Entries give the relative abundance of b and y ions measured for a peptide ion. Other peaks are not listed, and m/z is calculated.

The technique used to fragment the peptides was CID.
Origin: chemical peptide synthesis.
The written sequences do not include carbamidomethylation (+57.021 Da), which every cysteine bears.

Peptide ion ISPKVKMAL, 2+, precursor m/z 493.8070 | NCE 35
{873.523, 15}[y8] {855.512, 38}[b8] {786.491, 194}[y7]
{784.475, 19}[b7] {689.438, 13}[y6] {653.434, 19}[b6]
{561.343, 56}[y5] {525.340, 20}[b5] {462.274, 71}[y4]
{437.265, 280}[y8++] {428.260, 182}[b8++] {426.271, 13}[b4]
{393.749, 999}[y7++] {345.223, 5}[y6++] {334.180, 19}[y3]
{327.221, 11}[b6++] {298.176, 9}[b3] {281.175, 6}[y5++]
{263.173, 5}[b5++] {203.139, 28}[y2] {201.123, 76}[b2]

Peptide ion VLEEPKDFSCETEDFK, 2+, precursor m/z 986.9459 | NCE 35
{1826.779, 33}[b15] {1760.732, 27}[y14] {1679.710, 595}[b14]
{1631.689, 50}[y13] {1564.684, 102}[b13] {1502.647, 846}[y12]
{1435.641, 34}[b12] {1405.594, 72}[y11] {1334.593, 147}[b11]
{1277.499, 413}[y10] {1205.551, 71}[b10] {1162.472, 432}[y9]
{1045.520, 69}[b9] {1015.404, 292}[y8] {958.488, 154}[b8]
{928.372, 154}[y7] {913.893, 31}[b15++] {880.870, 181}[y14++]
{840.359, 61}[b14++] {816.348, 98}[y13++] {811.420, 225}[b7]
{782.845, 17}[b13++] {768.341, 67}[y6] {751.827, 999}[y12++]
{718.324, 33}[b12++] {703.301, 53}[y11++] {696.393, 48}[b6]
{667.800, 9}[b11++] {639.298, 242}[y5] {639.253, 242}[y10++]
{603.279, 10}[b10++] {568.298, 17}[b5] {538.251, 75}[y4]
{523.264, 3}[b9++] {508.205, 1}[y8++] {471.245, 102}[b4]
{409.208, 100}[y3] {342.202, 55}[b3] {294.181, 218}[y2]

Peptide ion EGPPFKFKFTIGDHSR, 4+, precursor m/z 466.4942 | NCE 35
{1060.553, 2}[y9] {932.458, 7}[y8] {931.504, 6}[b8]
{867.460, 1}[y15++] {838.949, 1}[y14++] {803.409, 28}[b7]
{801.409, 32}[b14++] {790.423, 3}[y13++] {785.390, 109}[y7]
{732.880, 40}[b13++] {684.342, 91}[y6] {675.366, 77}[b12++]
{668.362, 31}[y11++] {656.340, 56}[b6] {646.856, 87}[b11++]
{604.315, 53}[y10++] {590.313, 59}[b10++] {578.642, 127}[y15+++]
{571.258, 299}[y5] {563.619, 87}[b15+++] {559.635, 138}[y14+++]
{539.790, 61}[b9++] {534.609, 93}[b14+++] {530.780, 252}[y9++]
{527.284, 999}[y13+++] {514.237, 160}[y4] {494.933, 111}[y12+++]
{466.733, 4}[y8++] {466.255, 4}[b8++] {450.580, 158}[b12+++]
{431.573, 135}[b11+++] {403.212, 65}[y10+++] {402.208, 80}[b7++]
{399.210, 142}[y3] {393.878, 64}[b10+++] {393.199, 132}[y7++]
{381.177, 70}[b4] {360.196, 23}[b9+++] {354.189, 48}[y9+++]
{342.675, 142}[y6++] {311.491, 133}[y8+++] {311.173, 14}[b8+++]
{286.133, 105}[y5++] {284.124, 29}[b3] {262.468, 147}[y7+++]
{262.151, 147}[y2] {257.622, 136}[y4++] {200.109, 285}[y3++]
{191.091, 35}[y5+++] {187.071, 51}[b2] {175.119, 241}[y1]
{172.084, 6}[y4+++]

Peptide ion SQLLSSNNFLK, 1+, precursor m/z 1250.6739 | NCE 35
{1163.642, 33}[y10] {1104.568, 173}[b10] {1035.583, 577}[y9]
{991.484, 451}[b9] {922.499, 530}[y8] {844.416, 175}[b8]
{809.415, 999}[y7] {730.373, 60}[b7] {722.383, 557}[y6]
{635.351, 300}[y5] {616.330, 35}[b6] {529.298, 70}[b5]
{521.308, 222}[y4] {442.266, 96}[b4] {407.265, 67}[y3]

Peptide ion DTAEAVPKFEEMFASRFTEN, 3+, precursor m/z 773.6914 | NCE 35
{1809.848, 1}[b16] {1732.800, 1}[y14] {1495.677, 3}[b13]
{1360.584, 1}[y11] {1348.609, 14}[b12] {1231.541, 6}[y10]
{1217.568, 18}[b11] {1102.520, 14}[y19++] {1102.499, 14}[y9]
{1094.007, 999}[b19++] {1088.526, 17}[b10] {1051.996, 29}[y18++]
{1016.478, 28}[y17++] {978.962, 566}[b17++] {971.458, 47}[y8]
{959.483, 44}[b9] {951.956, 53}[y16++] {916.438, 51}[y15++]
{905.427, 215}[b16++] {866.904, 101}[y14++] {827.377, 60}[b15++]
{824.390, 87}[y7] {818.377, 22}[y13++] {812.415, 11}[b8]
{783.861, 25}[b14++] {753.353, 144}[y6] {748.342, 108}[b13++]
{684.320, 37}[b7] {680.796, 65}[y11++] {674.808, 77}[b12++]
{666.321, 83}[y5] {616.274, 25}[y10++] {609.288, 29}[b11++]
{587.267, 71}[b6] {551.753, 18}[y9++] {510.219, 74}[y4]
{488.199, 21}[b5] {486.233, 20}[y8++] {480.245, 6}[b9++]
{417.162, 11}[b4] {412.698, 6}[y7++] {377.180, 5}[y6++]
{363.151, 58}[y3] {288.119, 4}[b3] {262.103, 35}[y2]
{217.082, 1}[b2]

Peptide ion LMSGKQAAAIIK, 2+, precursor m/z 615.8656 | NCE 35
{1117.640, 13}[y11] {1084.618, 273}[b11] {986.599, 501}[y10]
{971.534, 473}[b10] {899.567, 147}[y9] {858.450, 216}[b9]
{842.546, 69}[y8] {787.413, 74}[b8] {716.376, 53}[b7]
{714.451, 331}[y7] {645.339, 71}[b6] {586.392, 168}[y6]
{559.324, 327}[y11++] {542.813, 25}[b11++] {517.280, 75}[b5]
{515.355, 96}[y5] {493.803, 999}[y10++] {486.271, 100}[b10++]
{450.287, 57}[y9++] {444.318, 97}[y4] {429.729, 82}[b9++]
{421.777, 38}[y8++] {394.210, 9}[b8++] {389.185, 27}[b4]
{373.281, 62}[y3] {332.164, 27}[b3] {323.173, 2}[b6++]
{260.197, 136}[y2] {245.132, 60}[b2]

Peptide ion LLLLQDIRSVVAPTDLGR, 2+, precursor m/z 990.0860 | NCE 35
{1805.053, 53}[b17] {1752.997, 1}[y16] {1748.032, 15}[b16]
{1639.913, 3}[y15] {1634.948, 961}[b15] {1526.828, 7}[y14]
{1519.921, 24}[b14] {1418.873, 4}[b13] {1398.770, 15}[y13]
{1321.820, 350}[b12] {1283.743, 123}[y12] {1250.783, 243}[b11]
{1170.659, 16}[y11] {1151.715, 90}[b10] {1052.646, 46}[b9]
{1014.558, 252}[y10] {965.614, 113}[b8] {933.544, 35}[y17++]
{927.526, 108}[y9] {877.002, 78}[y16++] {874.519, 12}[b16++]
{828.457, 200}[y8] {820.460, 70}[y15++] {809.513, 36}[b7]
{763.918, 22}[y14++] {760.464, 4}[b14++] {729.389, 292}[y7]
{699.889, 29}[y13++] {696.429, 62}[b6] {661.414, 14}[b12++]
{658.352, 298}[y6] {642.375, 999}[y12++] {585.833, 58}[y11++]
{581.402, 21}[b5] {576.361, 4}[b10++] {561.299, 6}[y5]
{460.251, 25}[y4] {453.344, 33}[b4] {345.224, 768}[y3]
{340.259, 48}[b3]

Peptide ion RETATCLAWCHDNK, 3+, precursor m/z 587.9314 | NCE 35
{1249.545, 26}[b10] {1203.503, 4}[y9] {1089.515, 43}[b9]
{1043.473, 29}[y8] {930.389, 150}[y7] {903.435, 183}[b8]
{859.352, 271}[y6] {832.398, 136}[b7] {808.341, 168}[b13++]
{803.343, 19}[y13++] {751.319, 999}[b12++] {719.314, 202}[b6]
{693.806, 78}[b11++] {688.298, 12}[y11++] {673.272, 154}[y5]
{652.779, 11}[y10++] {625.276, 13}[b10++] {602.255, 12}[y9++]
{559.283, 108}[b5] {545.261, 66}[b9++] {522.240, 54}[y8++]
{513.242, 89}[y4] {465.698, 60}[y7++] {458.236, 74}[b4]
{452.221, 39}[b8++] {430.179, 94}[y6++] {416.703, 33}[b7++]
{387.199, 27}[b3] {376.183, 36}[y3] {360.161, 8}[b6++]
{337.140, 14}[y5++] {286.151, 6}[b2] {280.145, 31}[b5++]
{261.156, 174}[y2] {257.124, 13}[y4++] {194.103, 1}[b3++]

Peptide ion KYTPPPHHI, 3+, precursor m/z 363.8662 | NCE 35
{821.430, 10}[b7] {798.426, 1}[y7] {697.378, 68}[y6]
{684.372, 1}[b6] {600.325, 116}[y5] {587.319, 15}[b5]
{503.272, 999}[y4] {490.266, 452}[b4] {481.248, 75}[y8++]
{479.748, 233}[b8++] {411.219, 7}[b7++] {406.220, 126}[y3]
{399.716, 88}[y7++] {393.213, 136}[b3] {349.193, 622}[y6++]
{342.689, 11}[b6++] {300.666, 65}[y5++] {294.163, 52}[b5++]
{292.166, 27}[b2] {269.161, 104}[y2] {252.140, 26}[y4++]
{245.637, 43}[b4++] {197.110, 1}[b3++] {136.078, 7}[immonium Y]
{135.084, 1}[y2++] {132.102, 31}[y1]